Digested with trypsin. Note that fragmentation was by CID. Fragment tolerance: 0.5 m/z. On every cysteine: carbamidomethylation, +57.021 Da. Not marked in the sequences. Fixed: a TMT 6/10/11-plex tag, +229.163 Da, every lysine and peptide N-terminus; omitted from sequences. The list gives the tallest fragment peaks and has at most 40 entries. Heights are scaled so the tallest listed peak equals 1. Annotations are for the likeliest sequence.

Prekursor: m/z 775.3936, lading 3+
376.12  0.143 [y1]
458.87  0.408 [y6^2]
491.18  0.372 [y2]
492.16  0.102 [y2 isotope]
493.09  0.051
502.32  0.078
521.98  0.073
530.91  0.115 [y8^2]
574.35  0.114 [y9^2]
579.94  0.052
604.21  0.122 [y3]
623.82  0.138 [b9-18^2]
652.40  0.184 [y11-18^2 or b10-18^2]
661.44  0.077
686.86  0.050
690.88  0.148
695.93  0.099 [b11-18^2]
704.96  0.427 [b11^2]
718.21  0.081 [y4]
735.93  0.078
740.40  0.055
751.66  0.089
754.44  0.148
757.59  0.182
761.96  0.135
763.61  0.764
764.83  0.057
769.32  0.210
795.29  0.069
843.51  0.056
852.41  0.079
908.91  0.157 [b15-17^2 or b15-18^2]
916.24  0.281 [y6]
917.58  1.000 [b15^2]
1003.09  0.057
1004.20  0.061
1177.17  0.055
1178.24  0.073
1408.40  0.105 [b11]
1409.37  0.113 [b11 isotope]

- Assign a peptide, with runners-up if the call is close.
  WLEETDSSSGSPTNLDK
ID confidence: firm, 99%

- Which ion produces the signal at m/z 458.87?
  m/z 458.87 is y6^2: the last 6 residues (PTNLDK), charge 2+.

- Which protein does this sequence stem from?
  POU domain, class 3, transcription factor 1 (Pou3f1, P21952), residues 314 to 330.

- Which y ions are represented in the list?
  y1, y2, y3, y4, y6, y8 and y9.